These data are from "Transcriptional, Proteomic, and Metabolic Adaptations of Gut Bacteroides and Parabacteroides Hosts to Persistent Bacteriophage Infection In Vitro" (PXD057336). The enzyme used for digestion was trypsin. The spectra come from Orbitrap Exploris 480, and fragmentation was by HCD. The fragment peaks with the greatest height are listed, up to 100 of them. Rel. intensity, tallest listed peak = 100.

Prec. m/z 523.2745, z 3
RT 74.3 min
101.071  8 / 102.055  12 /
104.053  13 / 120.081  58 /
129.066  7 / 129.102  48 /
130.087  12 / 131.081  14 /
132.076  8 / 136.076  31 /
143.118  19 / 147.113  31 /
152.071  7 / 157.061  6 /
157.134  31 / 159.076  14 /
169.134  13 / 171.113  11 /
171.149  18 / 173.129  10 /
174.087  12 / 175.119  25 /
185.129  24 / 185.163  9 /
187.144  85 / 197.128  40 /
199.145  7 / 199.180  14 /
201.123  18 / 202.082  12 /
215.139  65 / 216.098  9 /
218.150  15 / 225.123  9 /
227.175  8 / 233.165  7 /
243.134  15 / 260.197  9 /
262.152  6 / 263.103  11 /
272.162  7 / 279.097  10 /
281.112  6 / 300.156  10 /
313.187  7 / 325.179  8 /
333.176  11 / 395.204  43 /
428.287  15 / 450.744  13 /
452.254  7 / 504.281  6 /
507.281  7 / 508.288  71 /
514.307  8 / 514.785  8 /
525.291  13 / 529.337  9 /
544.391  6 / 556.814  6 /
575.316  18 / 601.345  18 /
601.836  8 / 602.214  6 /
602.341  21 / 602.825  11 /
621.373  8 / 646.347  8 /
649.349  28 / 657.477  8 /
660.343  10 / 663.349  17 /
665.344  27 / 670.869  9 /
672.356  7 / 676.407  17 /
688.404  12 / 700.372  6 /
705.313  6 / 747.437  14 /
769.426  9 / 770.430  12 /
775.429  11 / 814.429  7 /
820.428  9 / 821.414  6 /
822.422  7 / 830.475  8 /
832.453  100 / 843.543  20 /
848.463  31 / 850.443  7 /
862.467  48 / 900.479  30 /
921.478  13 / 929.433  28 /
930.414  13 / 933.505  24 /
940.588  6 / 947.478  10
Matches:
#1 ELFEKANDILGYR | high, 99%
Calculated mass: 1566.8042 Da
Backbone bonds with an ion: 8 of 12
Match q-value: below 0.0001
Precursor neutral mass: 1566.802 Da
Fragment ions: y4 at 508.288, a2 at 215.139, Imm-F at 120.081, y3 at 395.204, Imm-Y at 136.076, b8-H2O at 929.433, y1 at 175.119, y11 2+ at 663.349, b2 at 243.134, y8 at 921.478, b8-NH3 at 930.414, y9 2+ at 525.291, a1 at 102.055, b2-H2O at 225.123, y5 at 621.373, y7 at 850.443, b6-H2O at 700.372